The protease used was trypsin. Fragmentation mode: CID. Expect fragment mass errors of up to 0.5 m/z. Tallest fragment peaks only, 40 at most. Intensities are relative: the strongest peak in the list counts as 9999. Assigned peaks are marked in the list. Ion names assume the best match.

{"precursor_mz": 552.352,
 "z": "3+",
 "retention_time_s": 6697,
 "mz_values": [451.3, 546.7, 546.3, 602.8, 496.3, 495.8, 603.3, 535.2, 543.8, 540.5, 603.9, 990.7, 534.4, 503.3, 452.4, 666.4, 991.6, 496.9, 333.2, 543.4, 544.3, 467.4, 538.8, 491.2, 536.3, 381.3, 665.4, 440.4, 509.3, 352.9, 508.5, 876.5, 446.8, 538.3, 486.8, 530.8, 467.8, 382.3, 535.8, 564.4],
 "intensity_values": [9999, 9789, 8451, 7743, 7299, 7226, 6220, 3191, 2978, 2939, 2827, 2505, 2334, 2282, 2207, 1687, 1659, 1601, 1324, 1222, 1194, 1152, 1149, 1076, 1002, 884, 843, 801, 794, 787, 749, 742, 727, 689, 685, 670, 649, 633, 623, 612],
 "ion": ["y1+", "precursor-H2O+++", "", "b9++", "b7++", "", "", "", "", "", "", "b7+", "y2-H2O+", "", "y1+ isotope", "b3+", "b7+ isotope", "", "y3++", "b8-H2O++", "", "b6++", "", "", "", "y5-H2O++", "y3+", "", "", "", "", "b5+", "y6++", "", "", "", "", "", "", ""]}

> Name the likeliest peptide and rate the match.
[+304.2071]-TIFPLGGLTK[+304.2071]
Probability correct: 98%

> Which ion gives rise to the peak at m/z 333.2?
The peak at m/z 333.2 comes from y3++, that is, the last 3 residues (LTK), charge 2+.

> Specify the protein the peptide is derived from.
Mitochondrial tRNA-specific 2-thiouridylase 1 (TRMU, O75648), residues 188 to 197.

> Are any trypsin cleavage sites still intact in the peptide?
Missed cleavages: none.